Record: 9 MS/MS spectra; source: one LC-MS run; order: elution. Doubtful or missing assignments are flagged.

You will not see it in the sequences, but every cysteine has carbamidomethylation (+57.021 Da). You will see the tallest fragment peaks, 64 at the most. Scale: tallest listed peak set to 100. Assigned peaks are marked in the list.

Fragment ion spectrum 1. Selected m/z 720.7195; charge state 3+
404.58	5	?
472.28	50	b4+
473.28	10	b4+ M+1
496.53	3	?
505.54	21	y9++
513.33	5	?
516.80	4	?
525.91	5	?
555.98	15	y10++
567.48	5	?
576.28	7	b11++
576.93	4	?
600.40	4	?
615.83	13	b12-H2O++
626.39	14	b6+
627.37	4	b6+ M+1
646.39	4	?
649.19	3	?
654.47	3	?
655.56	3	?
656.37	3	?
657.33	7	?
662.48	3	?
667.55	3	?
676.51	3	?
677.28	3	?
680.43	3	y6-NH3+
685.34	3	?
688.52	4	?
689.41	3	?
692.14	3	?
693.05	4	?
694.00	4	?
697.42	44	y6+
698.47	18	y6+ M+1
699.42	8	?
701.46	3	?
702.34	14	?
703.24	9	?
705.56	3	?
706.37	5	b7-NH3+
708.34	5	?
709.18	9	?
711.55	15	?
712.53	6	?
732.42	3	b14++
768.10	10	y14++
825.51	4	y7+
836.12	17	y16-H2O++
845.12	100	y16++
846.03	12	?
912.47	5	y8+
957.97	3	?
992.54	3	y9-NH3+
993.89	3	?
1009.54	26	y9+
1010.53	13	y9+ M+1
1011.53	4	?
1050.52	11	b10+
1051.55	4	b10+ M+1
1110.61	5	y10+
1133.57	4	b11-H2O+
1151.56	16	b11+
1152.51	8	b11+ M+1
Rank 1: LRSDPGPPTETPSQRPSPLK - 0.90
Theoretical neutral mass: 2159.1335 Da
Error: +1.5 ppm
Residues the ladder does not order: L1-D4, P5-G6, P7-E10, R15-K20

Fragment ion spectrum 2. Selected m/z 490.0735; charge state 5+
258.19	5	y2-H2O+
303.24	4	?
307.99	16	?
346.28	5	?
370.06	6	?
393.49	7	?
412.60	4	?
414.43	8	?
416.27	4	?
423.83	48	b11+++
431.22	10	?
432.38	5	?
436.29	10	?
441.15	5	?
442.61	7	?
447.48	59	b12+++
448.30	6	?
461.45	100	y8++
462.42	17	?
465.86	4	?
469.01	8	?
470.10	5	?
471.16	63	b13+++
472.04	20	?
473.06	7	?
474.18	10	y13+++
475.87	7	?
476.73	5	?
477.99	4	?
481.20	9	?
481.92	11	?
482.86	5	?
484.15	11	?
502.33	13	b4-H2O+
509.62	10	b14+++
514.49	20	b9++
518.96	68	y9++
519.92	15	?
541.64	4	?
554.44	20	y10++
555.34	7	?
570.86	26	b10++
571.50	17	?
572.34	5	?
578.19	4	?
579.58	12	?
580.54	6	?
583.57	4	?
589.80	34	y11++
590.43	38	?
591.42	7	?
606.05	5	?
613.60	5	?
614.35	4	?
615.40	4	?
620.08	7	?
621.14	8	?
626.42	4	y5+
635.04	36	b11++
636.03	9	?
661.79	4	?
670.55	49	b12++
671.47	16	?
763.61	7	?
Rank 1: IHLRPPSPEIQAADPPTPRPTR - 0.90
Theoretical neutral mass: 2445.3241 Da
Error: +2.9 ppm
Residues the ladder does not order: I1-E9, P15-T17, P18-R22

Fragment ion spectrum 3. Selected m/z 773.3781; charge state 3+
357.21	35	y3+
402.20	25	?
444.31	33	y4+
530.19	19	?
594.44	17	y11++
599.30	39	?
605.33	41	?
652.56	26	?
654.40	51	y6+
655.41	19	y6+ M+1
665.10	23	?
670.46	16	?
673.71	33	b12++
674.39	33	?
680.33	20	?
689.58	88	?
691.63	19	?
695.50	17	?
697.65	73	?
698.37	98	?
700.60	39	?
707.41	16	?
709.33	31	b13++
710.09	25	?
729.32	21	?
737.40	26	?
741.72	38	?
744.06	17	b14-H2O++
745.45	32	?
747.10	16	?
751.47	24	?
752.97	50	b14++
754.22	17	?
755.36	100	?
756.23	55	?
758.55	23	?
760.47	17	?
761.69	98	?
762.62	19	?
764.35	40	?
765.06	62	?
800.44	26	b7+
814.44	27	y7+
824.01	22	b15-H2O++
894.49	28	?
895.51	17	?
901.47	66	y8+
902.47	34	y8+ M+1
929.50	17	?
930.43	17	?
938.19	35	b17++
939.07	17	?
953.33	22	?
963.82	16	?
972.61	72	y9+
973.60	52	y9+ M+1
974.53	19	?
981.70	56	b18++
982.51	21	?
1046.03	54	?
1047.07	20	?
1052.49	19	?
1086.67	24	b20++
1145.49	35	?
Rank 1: TDEKLNVSDENTASCPLSPIK - 0.90
Theoretical neutral mass: 2317.1108 Da
Error: +0.7 ppm
Residues the ladder does not order: T1-V7, S8-E10, N11-T12, P16-L17, P19-I20

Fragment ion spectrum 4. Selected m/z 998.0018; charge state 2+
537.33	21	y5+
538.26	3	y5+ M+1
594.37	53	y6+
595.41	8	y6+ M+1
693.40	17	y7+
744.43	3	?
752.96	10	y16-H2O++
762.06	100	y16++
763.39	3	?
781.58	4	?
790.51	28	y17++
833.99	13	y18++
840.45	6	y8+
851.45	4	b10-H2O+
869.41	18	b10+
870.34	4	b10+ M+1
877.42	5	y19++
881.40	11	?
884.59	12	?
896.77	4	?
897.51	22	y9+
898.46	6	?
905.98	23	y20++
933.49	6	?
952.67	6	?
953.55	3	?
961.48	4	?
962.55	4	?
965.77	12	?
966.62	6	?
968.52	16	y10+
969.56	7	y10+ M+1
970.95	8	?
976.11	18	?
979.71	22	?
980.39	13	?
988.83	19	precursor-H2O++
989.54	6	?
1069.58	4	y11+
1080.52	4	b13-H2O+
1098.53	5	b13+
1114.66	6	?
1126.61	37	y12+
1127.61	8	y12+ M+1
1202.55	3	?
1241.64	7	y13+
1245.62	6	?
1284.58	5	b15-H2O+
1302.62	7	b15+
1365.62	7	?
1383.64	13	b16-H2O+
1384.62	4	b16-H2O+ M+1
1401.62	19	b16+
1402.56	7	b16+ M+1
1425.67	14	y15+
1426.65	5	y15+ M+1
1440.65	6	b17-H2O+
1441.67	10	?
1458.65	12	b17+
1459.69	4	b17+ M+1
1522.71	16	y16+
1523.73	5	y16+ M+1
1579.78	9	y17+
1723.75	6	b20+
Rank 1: ALGSSGPPSDGTAGFVGPPAPR - 0.99
Theoretical neutral mass: 1993.9858 Da
Error: +1.7 ppm
Residues the ladder does not order: A1-L2, P8-S9, P18-A20, P21-R22

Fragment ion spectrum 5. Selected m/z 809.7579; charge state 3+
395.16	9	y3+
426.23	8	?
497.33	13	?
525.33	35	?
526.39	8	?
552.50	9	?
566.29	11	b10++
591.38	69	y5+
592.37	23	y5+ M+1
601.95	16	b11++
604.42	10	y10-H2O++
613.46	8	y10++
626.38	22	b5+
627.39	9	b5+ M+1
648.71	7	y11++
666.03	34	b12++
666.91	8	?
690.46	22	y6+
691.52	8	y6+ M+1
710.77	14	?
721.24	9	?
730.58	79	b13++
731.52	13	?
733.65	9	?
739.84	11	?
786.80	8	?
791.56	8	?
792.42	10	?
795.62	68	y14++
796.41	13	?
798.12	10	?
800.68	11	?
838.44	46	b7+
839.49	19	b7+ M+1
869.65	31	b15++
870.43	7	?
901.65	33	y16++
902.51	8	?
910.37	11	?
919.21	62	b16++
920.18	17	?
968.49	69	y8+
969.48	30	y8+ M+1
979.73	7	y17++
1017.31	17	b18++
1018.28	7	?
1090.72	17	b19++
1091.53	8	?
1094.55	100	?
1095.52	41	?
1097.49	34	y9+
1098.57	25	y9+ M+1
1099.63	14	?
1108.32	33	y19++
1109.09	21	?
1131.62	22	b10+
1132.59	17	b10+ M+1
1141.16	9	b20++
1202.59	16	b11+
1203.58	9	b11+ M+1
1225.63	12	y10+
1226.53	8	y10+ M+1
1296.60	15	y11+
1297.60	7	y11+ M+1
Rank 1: VIEQRPDPPVAQEYDVPVFTK - 0.99
Theoretical neutral mass: 2426.2482 Da
Error: +1.5 ppm
Residues the ladder does not order: V1-I2, E3-Q4, P6-D7, P8-V10, Y14-D15, P17-V18

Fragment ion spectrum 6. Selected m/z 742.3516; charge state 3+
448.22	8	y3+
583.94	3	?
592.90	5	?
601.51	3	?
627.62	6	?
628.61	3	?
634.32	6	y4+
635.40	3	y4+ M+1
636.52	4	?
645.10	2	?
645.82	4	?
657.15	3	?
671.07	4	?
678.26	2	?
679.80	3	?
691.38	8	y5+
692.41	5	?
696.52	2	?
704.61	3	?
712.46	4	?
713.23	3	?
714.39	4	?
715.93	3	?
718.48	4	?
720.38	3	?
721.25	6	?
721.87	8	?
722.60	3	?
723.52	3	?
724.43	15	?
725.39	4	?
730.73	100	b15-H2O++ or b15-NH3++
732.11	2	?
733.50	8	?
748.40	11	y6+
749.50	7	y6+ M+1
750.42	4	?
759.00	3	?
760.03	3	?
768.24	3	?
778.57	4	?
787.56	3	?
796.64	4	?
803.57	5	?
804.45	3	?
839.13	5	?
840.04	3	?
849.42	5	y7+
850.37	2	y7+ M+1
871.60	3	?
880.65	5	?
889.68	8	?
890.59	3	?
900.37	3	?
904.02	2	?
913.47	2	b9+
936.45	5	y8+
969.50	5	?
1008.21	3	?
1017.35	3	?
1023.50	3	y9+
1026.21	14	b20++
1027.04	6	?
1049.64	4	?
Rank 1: GGNSYHALLSTTSSTGGWCIR - 0.99
Theoretical neutral mass: 2224.0331 Da
Error: -0.1 ppm
Residues the ladder does not order: G1-L9, S10-T12, C19-I20

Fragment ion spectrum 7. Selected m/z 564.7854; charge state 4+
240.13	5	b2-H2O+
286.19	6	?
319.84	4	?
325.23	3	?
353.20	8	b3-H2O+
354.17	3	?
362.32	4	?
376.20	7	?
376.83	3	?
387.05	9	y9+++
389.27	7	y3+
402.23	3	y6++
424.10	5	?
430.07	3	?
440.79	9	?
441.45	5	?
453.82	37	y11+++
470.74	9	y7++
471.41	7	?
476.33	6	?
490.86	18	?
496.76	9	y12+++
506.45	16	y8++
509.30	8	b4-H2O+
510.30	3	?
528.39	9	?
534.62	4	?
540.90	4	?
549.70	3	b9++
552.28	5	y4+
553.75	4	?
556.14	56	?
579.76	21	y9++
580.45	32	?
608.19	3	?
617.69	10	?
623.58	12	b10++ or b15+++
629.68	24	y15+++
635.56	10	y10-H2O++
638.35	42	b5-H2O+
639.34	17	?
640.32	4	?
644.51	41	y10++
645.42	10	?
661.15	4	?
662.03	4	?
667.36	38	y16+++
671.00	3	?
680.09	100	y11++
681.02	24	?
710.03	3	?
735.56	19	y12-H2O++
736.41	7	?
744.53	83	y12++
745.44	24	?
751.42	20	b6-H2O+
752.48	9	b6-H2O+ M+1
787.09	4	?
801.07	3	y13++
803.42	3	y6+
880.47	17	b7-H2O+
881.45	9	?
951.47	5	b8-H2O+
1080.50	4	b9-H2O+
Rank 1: EQIRELEAEFAHHNYLTR - 0.75 or EQLRELEAEFAHHNYLTR - 0.20

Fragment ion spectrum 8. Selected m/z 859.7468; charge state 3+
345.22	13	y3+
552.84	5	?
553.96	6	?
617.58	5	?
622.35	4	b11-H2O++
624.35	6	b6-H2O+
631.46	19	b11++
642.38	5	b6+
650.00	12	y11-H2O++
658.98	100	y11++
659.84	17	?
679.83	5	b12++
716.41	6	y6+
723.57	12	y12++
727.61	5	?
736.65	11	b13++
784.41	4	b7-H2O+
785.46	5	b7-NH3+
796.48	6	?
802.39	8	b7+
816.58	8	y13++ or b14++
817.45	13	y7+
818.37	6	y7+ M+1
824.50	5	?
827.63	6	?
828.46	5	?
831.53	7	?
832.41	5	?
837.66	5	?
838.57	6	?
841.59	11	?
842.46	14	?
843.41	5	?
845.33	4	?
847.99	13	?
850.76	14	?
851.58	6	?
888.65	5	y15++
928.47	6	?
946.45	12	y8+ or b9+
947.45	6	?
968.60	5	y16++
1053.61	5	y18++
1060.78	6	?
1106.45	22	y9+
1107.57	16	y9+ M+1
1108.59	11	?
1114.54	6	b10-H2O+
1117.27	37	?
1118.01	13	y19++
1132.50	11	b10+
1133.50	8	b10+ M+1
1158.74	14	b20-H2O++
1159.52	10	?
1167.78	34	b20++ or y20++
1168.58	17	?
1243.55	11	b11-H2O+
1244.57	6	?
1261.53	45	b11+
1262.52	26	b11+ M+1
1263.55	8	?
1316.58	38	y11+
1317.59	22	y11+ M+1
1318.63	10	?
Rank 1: ELTKGLCSGWEPICETEELTPK - 0.99
Theoretical neutral mass: 2576.2138 Da
Error: +1.8 ppm
Residues the ladder does not order: E1-T3, G5-L6, S8-W10, C14-E15, E17-L19, T20-K22

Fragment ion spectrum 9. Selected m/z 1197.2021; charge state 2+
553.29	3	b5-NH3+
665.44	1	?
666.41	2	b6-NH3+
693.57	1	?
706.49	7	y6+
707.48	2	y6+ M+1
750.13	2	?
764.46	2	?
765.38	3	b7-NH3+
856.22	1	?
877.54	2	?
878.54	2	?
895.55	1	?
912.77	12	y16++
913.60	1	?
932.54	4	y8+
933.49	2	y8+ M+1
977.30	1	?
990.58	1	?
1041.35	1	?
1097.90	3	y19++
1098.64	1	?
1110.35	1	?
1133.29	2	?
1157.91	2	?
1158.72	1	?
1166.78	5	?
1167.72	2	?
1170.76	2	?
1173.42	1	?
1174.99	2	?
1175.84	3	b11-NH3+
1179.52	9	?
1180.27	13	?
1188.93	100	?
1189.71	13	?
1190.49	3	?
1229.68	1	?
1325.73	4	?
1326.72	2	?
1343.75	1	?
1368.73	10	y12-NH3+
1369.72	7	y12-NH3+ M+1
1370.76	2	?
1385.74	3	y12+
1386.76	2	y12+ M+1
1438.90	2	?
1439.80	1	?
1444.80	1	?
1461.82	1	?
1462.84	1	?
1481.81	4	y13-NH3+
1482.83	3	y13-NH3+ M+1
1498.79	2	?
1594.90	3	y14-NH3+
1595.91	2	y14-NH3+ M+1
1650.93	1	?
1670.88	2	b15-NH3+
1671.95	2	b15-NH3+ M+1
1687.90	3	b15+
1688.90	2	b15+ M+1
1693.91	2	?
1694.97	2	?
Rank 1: QALQEIVILPSLRPELFTGLR - 0.99
Theoretical neutral mass: 2392.3842 Da
Error: +2.3 ppm
Residues the ladder does not order: Q1-A2, L3-E5, I6-L9, P10-R13, P14-E15, L16-R21

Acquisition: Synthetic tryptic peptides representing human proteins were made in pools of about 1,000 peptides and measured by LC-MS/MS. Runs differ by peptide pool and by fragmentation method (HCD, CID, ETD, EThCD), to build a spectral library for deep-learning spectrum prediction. Synthetic tryptic peptide pools, 1 h LC gradient, Orbitrap Fusion Lumos, DDA with HCD, ion trap CID, ETD fragmentation methods. Recorded for this sample: run type: standard; material: synthetic tryptic peptide pool. Spectra were acquired by CID fragmentation. Fragments were measured at unit resolution, so match them within 0.5 m/z. The sample consists of synthetic peptides.